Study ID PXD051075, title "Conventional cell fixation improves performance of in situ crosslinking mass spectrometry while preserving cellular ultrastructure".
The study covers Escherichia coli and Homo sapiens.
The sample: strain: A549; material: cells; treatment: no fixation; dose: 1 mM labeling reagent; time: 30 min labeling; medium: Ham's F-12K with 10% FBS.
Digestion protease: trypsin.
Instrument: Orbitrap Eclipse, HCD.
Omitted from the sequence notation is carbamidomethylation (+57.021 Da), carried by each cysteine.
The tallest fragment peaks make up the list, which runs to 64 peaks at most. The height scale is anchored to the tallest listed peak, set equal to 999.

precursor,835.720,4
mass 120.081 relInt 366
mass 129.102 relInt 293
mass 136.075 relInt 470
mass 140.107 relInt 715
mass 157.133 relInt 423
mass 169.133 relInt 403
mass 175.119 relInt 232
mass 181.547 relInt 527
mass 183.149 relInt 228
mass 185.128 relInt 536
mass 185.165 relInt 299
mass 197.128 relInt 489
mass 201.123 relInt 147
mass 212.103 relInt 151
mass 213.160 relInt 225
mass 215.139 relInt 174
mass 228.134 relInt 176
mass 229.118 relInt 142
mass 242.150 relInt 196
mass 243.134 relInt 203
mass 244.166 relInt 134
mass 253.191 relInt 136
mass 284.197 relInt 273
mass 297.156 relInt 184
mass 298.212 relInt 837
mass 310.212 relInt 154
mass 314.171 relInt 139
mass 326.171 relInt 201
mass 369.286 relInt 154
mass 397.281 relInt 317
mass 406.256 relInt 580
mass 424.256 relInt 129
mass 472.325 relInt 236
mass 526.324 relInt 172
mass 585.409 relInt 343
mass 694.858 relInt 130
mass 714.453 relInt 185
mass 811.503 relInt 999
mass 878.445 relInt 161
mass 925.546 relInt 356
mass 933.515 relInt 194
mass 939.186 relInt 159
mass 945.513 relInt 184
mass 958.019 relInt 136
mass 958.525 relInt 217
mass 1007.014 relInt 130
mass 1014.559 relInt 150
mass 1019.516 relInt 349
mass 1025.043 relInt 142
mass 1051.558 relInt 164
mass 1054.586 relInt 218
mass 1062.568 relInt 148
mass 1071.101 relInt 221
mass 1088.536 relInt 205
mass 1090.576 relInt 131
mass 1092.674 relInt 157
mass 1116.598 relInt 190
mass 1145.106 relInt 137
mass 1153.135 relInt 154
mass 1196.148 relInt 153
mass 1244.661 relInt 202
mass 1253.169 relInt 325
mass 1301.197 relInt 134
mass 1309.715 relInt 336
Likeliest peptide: ALLVEPVINSYLLAERDLYLENPEIK(+56.03)IR
Confidence: 90%
Chemical formula: C154H251N37O45 | Bond coverage: 17 of 27 | Protein: Protein-glutamine gamma-glutamyltransferase 2 (TGM2, P21980)
Matched peaks:
m/z 175.119: y(1)
m/z 472.325: y(3)
m/z 585.409: y(4)
m/z 714.453: y(5)
m/z 811.503: y(6)
m/z 406.256: y(6)++
m/z 925.546: y(7)
m/z 1054.586: y(8)
m/z 958.019: y(15)++
m/z 1014.559: y(16)++
m/z 1071.101: y(17)++
m/z 1196.148: y(19)++
m/z 1253.169: y(20)++
m/z 1309.715: y(21)++
m/z 185.128: b(2)
m/z 298.212: b(3)
m/z 397.281: b(4)
m/z 526.324: b(5)
m/z 1244.661: y(20)-NH3++
m/z 1301.197: y(21)-NH3++
m/z 157.133: a(2)
m/z 369.286: a(4)
m/z 169.133: PV-CO internal
m/z 185.165: LV-CO internal
m/z 197.128: PV internal
m/z 201.123: VE-CO internal
m/z 212.103: NP internal
m/z 213.160: LV internal
m/z 215.139: LE-CO internal
m/z 228.134: IN internal
m/z 229.118: VE internal
m/z 243.134: LE internal
m/z 310.212: PVI internal
m/z 314.171: LAE internal
m/z 326.171: VEP internal
m/z 424.256: PVIN internal
m/z 136.075: immonium Y
m/z 958.525: y(15)++ isotope